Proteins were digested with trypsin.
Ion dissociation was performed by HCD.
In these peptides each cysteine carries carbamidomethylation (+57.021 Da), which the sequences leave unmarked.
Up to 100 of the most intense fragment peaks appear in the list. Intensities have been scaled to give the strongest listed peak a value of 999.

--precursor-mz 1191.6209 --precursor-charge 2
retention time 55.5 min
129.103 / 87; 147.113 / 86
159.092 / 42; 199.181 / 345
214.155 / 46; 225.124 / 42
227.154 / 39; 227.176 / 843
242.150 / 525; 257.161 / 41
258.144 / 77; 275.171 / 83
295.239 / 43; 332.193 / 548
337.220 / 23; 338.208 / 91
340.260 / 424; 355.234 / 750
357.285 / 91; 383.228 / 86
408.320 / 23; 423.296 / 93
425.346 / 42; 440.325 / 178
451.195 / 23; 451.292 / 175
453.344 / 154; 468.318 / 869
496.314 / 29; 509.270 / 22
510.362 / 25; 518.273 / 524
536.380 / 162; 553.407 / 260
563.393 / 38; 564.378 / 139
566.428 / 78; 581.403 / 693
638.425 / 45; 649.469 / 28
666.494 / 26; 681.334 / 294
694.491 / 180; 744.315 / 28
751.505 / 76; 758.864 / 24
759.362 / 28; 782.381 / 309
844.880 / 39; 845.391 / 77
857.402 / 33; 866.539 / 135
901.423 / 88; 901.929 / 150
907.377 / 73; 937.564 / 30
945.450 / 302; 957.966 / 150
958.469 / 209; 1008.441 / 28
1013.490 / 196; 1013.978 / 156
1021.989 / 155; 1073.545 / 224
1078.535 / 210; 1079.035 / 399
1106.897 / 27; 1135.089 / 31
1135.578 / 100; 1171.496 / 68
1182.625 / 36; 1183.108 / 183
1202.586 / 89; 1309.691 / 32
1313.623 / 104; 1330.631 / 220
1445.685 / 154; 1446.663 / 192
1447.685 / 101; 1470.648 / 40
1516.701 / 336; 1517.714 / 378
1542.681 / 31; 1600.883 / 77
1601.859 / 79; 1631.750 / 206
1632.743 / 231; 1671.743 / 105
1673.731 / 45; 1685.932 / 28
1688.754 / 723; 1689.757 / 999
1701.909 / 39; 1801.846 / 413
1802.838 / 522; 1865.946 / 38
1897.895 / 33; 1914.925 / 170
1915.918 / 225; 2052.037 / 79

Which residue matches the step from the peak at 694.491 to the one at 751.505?
gap=57.014; residue=glycine (G); residue mass=57.021

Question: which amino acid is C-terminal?
Lysine, symbol K.

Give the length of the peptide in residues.
A total of 20 residues.

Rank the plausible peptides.
ILLQLLGDADQEKYTYWGQK, probability 99%

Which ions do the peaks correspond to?
1689.76  y14 M+1
468.32  b4
227.18  b2
355.23  int. LLQ
1688.75  y14
581.40  b5
332.19  y3
242.15  int. LQ
518.27  y4
1802.84  y15 M+1
340.26  b3
1801.85  y15
1079.04  y18^2 M+1
1517.71  y12 M+1
199.18  a2
1516.70  y12
782.38  y6
945.45  y7
681.33  y5
553.41  a5
1632.74  y13 M+1
1915.92  y16 M+1
1073.55  y8
1330.63  y10
1078.54  y18^2
958.47  y16^2 M+1
1631.75  y13
1013.49  y17-NH3^2
1183.11  prec-NH3^2
694.49  b6
440.33  a4
451.29  b4-NH3
1914.93  y16
1021.99  y17^2
1445.69  y11
957.97  y16^2
901.93  y15^2 M+1
564.38  b5-NH3
866.54  b8
1671.74  y14-NH3
1313.62  y10-NH3
1202.59  y9
901.42  y15^2
129.10  y1-H2O
147.11  y1
275.17  y2
1600.88  b14
258.14  y2-NH3
751.51  b7
214.16  int. LQ-CO
159.09  imm(W)
257.16  y2-H2O
844.88  y14^2
1701.91  b15
563.39  b5-H2O
1182.63  prec-H2O^2
1897.90  y16-NH3
1309.69  b12
1135.09  y19^2
937.56  b9
759.36  y12^2 M+1
666.49  a6
758.86  y12^2
451.20  int. TYW

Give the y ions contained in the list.
y1, y2, y3, y4, y5, y6, y7, y8, y9, y10, y11, y12, y13, y14, y15, y16, y17, y18 and y19.

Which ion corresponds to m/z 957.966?
The m/z 957.966 peak is y16^2, meaning the last 16 residues (LLGDADQEKYTYWGQK), charge 2+.

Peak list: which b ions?
b2, b3, b4, b5, b6, b7, b8, b9, b12, b14 and b15.

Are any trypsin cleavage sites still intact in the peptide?
No cut occurred after K13, so the count is 1.